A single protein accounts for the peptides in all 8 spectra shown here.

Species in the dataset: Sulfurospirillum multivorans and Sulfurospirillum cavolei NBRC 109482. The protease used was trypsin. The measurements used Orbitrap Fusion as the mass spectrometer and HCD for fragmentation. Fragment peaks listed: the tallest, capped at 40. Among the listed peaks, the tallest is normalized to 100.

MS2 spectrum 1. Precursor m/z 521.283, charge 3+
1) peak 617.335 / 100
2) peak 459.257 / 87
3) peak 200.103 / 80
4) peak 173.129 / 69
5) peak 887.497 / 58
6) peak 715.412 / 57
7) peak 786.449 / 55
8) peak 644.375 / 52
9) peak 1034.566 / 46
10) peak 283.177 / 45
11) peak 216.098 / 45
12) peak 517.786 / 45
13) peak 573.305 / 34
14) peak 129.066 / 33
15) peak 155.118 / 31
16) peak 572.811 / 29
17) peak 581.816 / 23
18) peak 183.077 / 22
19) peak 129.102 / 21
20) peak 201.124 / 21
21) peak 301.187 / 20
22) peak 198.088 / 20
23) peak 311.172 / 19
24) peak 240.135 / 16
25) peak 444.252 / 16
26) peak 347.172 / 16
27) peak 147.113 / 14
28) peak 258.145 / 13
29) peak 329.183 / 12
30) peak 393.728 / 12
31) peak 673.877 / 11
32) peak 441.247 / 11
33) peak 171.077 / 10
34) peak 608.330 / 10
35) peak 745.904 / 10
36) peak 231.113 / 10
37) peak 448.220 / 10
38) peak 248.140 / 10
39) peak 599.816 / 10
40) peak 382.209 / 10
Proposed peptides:
#1 AGSIAQFTAAGKPSQK (99%)
Fragment matches: y_1 (147.11), y_4 (459.26), y_6 (644.38), y_7 (715.41), y_8 (786.45), y_8^2 (393.73), y_9 (887.50), y_9^2 (444.25), y_10 (1034.57), y_10^2 (517.79), y_11^2 (581.82), y_12^2 (617.34), y_13^2 (673.88), y_15^2 (745.90), b_2 (129.07), b_3 (216.10), b_4 (329.18), y_1-H2O (129.10), y_2-NH3 (258.15), y_4-H2O (441.25), y_11-H2O^2 (572.81), y_11-NH3^2 (573.31), y_12-H2O^2 (608.33), b_3-H2O (198.09), b_4-H2O (311.17), b_5-H2O (382.21), a_4 (301.19), SI-CO internal (173.13), AQ internal (200.10), SI internal (201.12), GKP internal (283.18), AQF internal (347.17), AQFT internal (448.22)

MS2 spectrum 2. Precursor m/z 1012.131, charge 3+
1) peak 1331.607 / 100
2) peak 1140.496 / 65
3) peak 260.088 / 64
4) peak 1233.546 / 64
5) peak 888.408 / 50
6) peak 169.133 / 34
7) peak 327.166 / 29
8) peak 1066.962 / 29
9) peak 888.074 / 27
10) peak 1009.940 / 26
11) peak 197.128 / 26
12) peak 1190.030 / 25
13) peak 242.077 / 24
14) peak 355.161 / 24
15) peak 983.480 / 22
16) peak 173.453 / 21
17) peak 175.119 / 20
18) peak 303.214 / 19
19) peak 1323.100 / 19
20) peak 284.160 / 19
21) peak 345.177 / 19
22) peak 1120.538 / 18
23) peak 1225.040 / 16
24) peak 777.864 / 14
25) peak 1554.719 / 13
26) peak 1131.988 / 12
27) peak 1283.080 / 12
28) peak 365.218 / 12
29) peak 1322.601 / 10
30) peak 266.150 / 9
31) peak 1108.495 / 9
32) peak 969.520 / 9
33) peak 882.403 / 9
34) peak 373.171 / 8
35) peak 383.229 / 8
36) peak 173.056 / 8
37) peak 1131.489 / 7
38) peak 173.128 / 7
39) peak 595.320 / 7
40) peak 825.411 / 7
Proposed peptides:
#1 GDSLPVSVFNGYEDGTFEHGTTEYEKR (99%)
Fragment matches: y_1 (175.12), y_2 (303.21), y_4 (595.32), y_6 (825.41), y_8 (983.48), y_9 (1120.54), y_13 (1554.72), y_13^2 (777.86), y_17^2 (1009.94), y_18^2 (1066.96), y_19^2 (1140.50), y_20^2 (1190.03), y_21^2 (1233.55), y_22^2 (1283.08), y_23^2 (1331.61), b_2 (173.06), b_3 (260.09), b_4 (373.17), y_19-H2O^2 (1131.49), y_19-NH3^2 (1131.99), y_21-NH3^2 (1225.04), y_23-H2O^2 (1322.60), y_23-NH3^2 (1323.10), b_3-H2O (242.08), b_4-H2O (355.16), a_4 (345.18), PV-CO internal (169.13), PV internal (197.13), PVS-H2O internal (266.15), PVS internal (284.16), PVSV internal (383.23)

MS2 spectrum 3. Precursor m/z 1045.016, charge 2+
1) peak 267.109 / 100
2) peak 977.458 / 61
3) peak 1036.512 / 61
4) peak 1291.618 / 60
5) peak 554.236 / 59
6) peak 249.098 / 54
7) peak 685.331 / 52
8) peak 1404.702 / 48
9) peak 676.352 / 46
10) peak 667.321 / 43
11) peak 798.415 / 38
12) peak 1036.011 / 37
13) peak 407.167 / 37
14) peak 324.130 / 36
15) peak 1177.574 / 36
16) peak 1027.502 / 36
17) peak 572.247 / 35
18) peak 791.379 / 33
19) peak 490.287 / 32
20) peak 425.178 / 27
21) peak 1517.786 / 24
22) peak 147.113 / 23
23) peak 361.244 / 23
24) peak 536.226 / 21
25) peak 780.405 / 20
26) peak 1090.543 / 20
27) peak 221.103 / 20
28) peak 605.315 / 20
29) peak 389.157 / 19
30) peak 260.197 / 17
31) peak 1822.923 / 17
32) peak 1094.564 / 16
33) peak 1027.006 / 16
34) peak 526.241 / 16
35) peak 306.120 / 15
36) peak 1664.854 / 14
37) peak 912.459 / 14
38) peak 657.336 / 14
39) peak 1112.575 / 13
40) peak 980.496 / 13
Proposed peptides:
#1 EHGTFLLNSIWDADETIK (99%)
Fragment matches: y_1 (147.11), y_2 (260.20), y_3 (361.24), y_4 (490.29), y_5 (605.32), y_6 (676.35), y_7 (791.38), y_8 (977.46), y_9 (1090.54), y_10 (1177.57), y_11 (1291.62), y_12 (1404.70), y_13 (1517.79), y_14 (1664.85), y_16 (1822.92), y_17^2 (980.50), b_2 (267.11), b_3 (324.13), b_4 (425.18), b_5 (572.25), b_6 (685.33), b_7 (798.42), b_8 (912.46), b_10 (1112.58), b_2-H2O (249.10), b_3-H2O (306.12), b_4-H2O (407.17), b_5-H2O (554.24), b_6-H2O (667.32), b_7-H2O (780.41), b_10-H2O (1094.56), a_6 (657.34), p-H2O^2 (1036.01), p-NH3^2 (1036.51)

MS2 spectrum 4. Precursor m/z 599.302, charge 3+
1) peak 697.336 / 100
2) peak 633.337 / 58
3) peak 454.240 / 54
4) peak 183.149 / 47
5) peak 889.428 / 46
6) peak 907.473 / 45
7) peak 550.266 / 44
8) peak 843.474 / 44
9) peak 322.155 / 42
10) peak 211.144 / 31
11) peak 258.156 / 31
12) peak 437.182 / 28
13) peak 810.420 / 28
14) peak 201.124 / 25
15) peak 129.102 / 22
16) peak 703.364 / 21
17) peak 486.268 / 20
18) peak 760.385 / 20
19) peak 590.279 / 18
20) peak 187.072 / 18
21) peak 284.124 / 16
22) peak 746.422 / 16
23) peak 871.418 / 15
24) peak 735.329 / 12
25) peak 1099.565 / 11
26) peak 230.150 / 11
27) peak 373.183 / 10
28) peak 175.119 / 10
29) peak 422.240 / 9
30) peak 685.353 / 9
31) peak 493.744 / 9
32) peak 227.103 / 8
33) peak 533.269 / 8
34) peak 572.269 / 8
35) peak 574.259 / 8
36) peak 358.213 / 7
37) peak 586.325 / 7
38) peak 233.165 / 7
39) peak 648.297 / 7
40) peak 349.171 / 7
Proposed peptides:
#1 TKESGSIGEPLFLDM[+15.9949]R (99%)
Fragment matches: y_1 (175.12), y_2 (322.16), y_3 (437.18), y_4 (550.27), y_5 (697.34), y_5^2 (349.17), y_6 (810.42), y_7 (907.47), y_7^2 (454.24), b_2 (230.15), b_6 (590.28), b_7 (703.36), b_8 (760.39), b_9 (889.43), b_10^2 (493.74), b_11 (1099.57), y_2-CH4SO (258.16), y_3-CH4SO (373.18), y_4-CH4SO (486.27), y_5-CH4SO (633.34), y_6-CH4SO (746.42), y_7-CH4SO (843.47), y_7-CH4SO^2 (422.24), b_6-H2O (572.27), b_7-H2O (685.35), b_9-H2O (871.42), PL-CO internal (183.15), GE internal (187.07), SI internal (201.12), PL internal (211.14), EP internal (227.10), GEP internal (284.12), PLF internal (358.21), PLFLD internal (586.33)

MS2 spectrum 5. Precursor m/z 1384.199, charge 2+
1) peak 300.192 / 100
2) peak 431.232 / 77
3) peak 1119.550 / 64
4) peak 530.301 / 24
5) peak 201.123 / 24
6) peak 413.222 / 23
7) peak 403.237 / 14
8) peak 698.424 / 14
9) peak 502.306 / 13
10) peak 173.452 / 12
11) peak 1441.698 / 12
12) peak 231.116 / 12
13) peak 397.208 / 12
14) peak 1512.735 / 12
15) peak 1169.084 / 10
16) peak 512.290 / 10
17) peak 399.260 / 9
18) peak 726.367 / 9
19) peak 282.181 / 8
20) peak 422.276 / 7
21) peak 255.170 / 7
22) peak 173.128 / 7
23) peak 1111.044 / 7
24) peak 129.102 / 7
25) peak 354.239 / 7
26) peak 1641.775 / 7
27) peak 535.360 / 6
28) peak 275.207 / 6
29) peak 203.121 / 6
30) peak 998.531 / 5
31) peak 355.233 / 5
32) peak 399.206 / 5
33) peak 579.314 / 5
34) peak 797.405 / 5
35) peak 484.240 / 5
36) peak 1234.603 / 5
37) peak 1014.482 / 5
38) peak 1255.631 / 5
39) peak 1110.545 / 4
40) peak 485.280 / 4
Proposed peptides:
#1 SLVMVPLGESLEAGEQENADYLFKK (99%)
Fragment matches: y_2 (275.21), y_3 (422.28), y_4 (535.36), y_5 (698.42), y_8 (998.53), y_10 (1255.63), y_12 (1441.70), y_14 (1641.78), y_18^2 (1014.48), y_20^2 (1119.55), y_21^2 (1169.08), y_22^2 (1234.60), b_2 (201.12), b_3 (300.19), b_4 (431.23), b_5 (530.30), y_1-H2O (129.10), y_9-NH3 (1110.55), y_20-NH3^2 (1111.04), b_3-H2O (282.18), b_4-H2O (413.22), b_5-H2O (512.29), a_2 (173.13), a_4 (403.24), a_5 (502.31), VM-CO internal (203.12), VM internal (231.12), PLGE internal (397.21), PLGES internal (484.24)

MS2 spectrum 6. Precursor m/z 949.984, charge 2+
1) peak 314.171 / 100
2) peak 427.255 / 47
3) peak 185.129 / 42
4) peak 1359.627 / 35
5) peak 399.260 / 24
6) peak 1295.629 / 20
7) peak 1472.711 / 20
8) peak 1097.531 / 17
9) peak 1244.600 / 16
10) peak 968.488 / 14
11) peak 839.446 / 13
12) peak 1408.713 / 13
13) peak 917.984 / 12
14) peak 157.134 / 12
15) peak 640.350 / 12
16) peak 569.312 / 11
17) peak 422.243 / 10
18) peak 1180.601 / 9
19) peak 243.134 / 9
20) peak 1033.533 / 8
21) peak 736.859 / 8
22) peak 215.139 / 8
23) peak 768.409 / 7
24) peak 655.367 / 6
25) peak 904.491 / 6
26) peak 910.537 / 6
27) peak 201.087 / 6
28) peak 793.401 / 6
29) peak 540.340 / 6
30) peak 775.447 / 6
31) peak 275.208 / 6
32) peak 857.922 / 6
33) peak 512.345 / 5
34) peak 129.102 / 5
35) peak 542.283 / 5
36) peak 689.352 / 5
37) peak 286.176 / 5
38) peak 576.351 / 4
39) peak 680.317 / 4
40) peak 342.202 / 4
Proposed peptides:
#1 LAEIIDFEEAQAFM[+15.9949]KK (99%)
Fragment matches: y_2 (275.21), y_3 (422.24), y_4 (569.31), y_5 (640.35), y_6 (768.41), y_7 (839.45), y_8 (968.49), y_9 (1097.53), y_10 (1244.60), y_11 (1359.63), y_11^2 (680.32), y_12 (1472.71), y_12^2 (736.86), y_13^2 (793.40), y_14^2 (857.92), b_2 (185.13), b_3 (314.17), b_4 (427.26), b_5 (540.34), b_6 (655.37), y_1-H2O (129.10), y_5-CH4SO (576.35), y_7-CH4SO (775.45), y_8-CH4SO (904.49), y_9-CH4SO (1033.53), y_10-CH4SO (1180.60), y_11-CH4SO (1295.63), y_12-CH4SO (1408.71), a_2 (157.13), a_3 (286.18), a_4 (399.26), a_5 (512.35), p-CH4SO^2 (917.98), AE internal (201.09), EI-CO internal (215.14), EI internal (243.13), IID internal (342.20)

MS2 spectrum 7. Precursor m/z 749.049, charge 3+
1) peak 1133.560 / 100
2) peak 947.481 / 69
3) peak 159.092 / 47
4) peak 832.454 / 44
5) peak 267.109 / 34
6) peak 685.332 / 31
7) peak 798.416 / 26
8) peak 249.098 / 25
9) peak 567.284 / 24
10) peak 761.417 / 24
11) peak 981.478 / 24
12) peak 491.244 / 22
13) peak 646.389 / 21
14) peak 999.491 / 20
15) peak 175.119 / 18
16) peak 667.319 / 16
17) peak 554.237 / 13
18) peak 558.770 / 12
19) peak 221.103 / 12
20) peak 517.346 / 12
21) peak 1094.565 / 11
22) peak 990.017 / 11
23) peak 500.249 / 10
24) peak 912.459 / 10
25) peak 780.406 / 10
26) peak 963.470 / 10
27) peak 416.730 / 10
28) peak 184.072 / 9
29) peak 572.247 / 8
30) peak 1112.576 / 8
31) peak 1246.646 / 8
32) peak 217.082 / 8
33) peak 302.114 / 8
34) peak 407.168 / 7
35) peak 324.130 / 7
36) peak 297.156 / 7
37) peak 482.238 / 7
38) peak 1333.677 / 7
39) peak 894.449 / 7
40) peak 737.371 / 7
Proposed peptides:
#1 EHGTFLLNSIWDADETIKR (99%)
Fragment matches: y_1 (175.12), y_4 (517.35), y_5 (646.39), y_6 (761.42), y_7 (832.45), y_7^2 (416.73), y_8 (947.48), y_9 (1133.56), y_9^2 (567.28), y_10 (1246.65), y_11 (1333.68), y_17^2 (990.02), b_2 (267.11), b_3 (324.13), b_5 (572.25), b_6 (685.33), b_7 (798.42), b_8 (912.46), b_9 (999.49), b_9^2 (500.25), b_10 (1112.58), y_9-NH3^2 (558.77), b_2-H2O (249.10), b_4-H2O (407.17), b_5-H2O (554.24), b_6-H2O (667.32), b_7-H2O (780.41), b_8-H2O (894.45), b_9-H2O (981.48), b_9-H2O^2 (491.24), b_10-H2O (1094.57), WD internal (302.11), W immonium (159.09)

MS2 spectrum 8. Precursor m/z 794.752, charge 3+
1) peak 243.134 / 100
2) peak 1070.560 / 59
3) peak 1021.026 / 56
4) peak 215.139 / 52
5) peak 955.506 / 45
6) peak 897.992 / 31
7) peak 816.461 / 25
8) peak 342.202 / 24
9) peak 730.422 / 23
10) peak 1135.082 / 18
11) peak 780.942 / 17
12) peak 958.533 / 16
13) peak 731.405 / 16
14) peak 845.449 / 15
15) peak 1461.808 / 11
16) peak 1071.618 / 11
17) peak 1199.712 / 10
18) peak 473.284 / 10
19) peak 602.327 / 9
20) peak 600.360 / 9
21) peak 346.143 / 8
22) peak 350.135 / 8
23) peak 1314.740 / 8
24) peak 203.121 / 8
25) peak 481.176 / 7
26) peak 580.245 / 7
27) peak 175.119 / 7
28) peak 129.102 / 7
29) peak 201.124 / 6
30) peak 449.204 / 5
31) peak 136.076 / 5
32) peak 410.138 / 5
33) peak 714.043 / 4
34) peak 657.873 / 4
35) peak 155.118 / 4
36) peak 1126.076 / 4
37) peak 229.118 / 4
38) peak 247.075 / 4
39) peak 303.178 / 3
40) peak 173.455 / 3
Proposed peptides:
#1 IEVMDYAVFDKLLDKEAVQR (99%)
Fragment matches: y_1 (175.12), y_2 (303.18), y_4 (473.28), y_5 (602.33), y_6 (730.42), y_7 (845.45), y_8 (958.53), y_9 (1071.62), y_10 (1199.71), y_10^2 (600.36), y_11 (1314.74), y_11^2 (657.87), y_12 (1461.81), y_12^2 (731.41), y_13^2 (780.94), y_14^2 (816.46), y_15^2 (897.99), y_16^2 (955.51), y_17^2 (1021.03), y_18^2 (1070.56), y_18^3 (714.04), y_19^2 (1135.08), b_2 (243.13), b_3 (342.20), y_19-H2O^2 (1126.08), a_2 (215.14), EV-CO internal (201.12), EV internal (229.12), MD internal (247.08), VMD internal (346.14), DYA internal (350.14), MDY internal (410.14), DYAV internal (449.20), MDYA internal (481.18), Y immonium (136.08)

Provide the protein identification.
Pyruvate-ferredoxin/flavodoxin oxidoreductase (por, A0AA86AQI5, Sulfurospirillum multivorans).

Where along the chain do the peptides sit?
IEVMDYAVFDKLLDKEAVQR (183-202), TKESGSIGEPLFLDMR (330-345), EHGTFLLNSIWDADETIK (505-522), EHGTFLLNSIWDADETIKR (505-523), LAEIIDFEEAQAFMKK (568-583), GDSLPVSVFNGYEDGTFEHGTTEYEKR (653-679), SLVMVPLGESLEAGEQENADYLFKK (767-791), AGSIAQFTAAGKPSQK (1015-1030).

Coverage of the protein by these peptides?
Of the 1187 residues in the protein, the peptides cover 139, or 12%.